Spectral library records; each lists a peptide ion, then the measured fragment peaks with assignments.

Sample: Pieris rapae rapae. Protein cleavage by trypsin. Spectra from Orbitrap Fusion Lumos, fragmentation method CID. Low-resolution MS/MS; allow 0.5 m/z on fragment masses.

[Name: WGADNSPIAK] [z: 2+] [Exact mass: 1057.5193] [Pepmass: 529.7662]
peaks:
218.1 <43> y2
233.9 <33>
244.1 <92> b2
273.9 <58>
288.3 <42>
315.0 <37> b3
335.0 <81>
367.1 <38>
376.9 <44>
377.9 <34>
409.2 <314>
410.3 <89>
413.1 <49>
421.9 <52>
428.2 <96> y4
431.1 <39>
438.3 <38>
461.4 <104>
463.1 <37>
469.2 <999>
470.2 <279>
477.5 <54>
479.9 <83>
481.2 <72>
485.0 <39>
489.3 <45>
494.3 <124>
495.3 <88>
497.2 <77> y5-H2O
499.1 <43>
500.4 <33>
503.6 <220>
504.3 <72>
507.1 <44>
509.0 <95>
510.2 <61>
510.9 <68>
512.0 <299>
512.9 <263>
514.0 <50>
515.1 <117>
516.1 <46>
517.3 <69>
518.0 <60>
519.4 <37>
520.4 <405> prec-H2O++
521.3 <309>
522.0 <59>
523.8 <34>
559.1 <33>
614.1 <65> b6-NH3
629.3 <66> y6
630.1 <39>
638.3 <35>
639.5 <36>
744.2 <62> y7
745.3 <43>
798.1 <36>
807.3 <38>
815.3 <85> y8
816.2 <52> y8 isotope
872.3 <99> y9
873.3 <53> y9 isotope
895.3 <37> b9-NH3
//
Confidence in the match: almost certain